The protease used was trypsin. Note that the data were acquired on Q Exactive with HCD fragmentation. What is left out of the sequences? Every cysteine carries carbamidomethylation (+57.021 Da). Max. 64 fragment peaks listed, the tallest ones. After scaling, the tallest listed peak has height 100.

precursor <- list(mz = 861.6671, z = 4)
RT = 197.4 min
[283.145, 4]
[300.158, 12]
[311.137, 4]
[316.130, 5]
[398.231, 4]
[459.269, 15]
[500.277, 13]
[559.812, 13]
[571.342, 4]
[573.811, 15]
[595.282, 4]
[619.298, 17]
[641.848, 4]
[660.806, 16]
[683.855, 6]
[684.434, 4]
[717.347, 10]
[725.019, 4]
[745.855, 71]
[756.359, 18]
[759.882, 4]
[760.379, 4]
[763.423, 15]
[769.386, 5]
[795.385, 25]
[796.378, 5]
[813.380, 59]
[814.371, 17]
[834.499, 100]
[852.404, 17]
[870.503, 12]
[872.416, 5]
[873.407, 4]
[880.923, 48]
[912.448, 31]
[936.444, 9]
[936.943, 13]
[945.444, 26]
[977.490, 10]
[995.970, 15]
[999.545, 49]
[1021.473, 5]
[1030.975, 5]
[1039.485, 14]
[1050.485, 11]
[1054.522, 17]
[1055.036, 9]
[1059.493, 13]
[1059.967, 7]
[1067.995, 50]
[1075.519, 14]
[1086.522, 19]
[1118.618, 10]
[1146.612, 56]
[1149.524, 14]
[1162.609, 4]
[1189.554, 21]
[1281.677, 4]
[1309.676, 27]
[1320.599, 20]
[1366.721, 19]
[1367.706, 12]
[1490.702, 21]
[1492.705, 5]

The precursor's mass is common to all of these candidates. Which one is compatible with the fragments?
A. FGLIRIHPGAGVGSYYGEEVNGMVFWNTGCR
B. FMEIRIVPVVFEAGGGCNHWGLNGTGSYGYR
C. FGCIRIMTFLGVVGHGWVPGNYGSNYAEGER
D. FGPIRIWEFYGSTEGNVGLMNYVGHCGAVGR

It's D: FGPIRIWEFYGSTEGNVGLMNYVGHCGAVGR. Series b and y, matched ions: 2 for A, 1 for B, 0 for C and 30 for D.

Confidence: 99%
Assignments: {"745.86": "y14^2", "813.38": "y8", "1146.61": "b9", "1068.00": "y21^2", "999.55": "b8", "880.92": "y17^2", "912.45": "y9", "1309.68": "b10", "945.44": "y18^2", "795.39": "y15^2", "1490.70": "y14", "1189.55": "y11", "1320.60": "y12", "756.36": "y7", "619.30": "y6", "852.40": "y16^2", "660.81": "y12^2", "459.27": "y5", "995.97": "y19^2", "573.81": "b9^2", "1075.52": "y10", "1149.52": "y22^2", "1039.49": "y20^2", "1059.49": "y21-NH3^2", "500.28": "b8^2", "936.94": "y18-NH3^2", "870.50": "b7", "1118.62": "a9", "717.35": "y13^2", "977.49": "b17^2", "936.44": "y18-H2O^2", "683.86": "b11^2", "872.42": "y17-NH3^2", "1030.98": "y20-NH3^2", "769.39": "b13-NH3^2", "316.13": "WE internal", "1281.68": "a10", "595.28": "y11^2", "571.34": "b5"}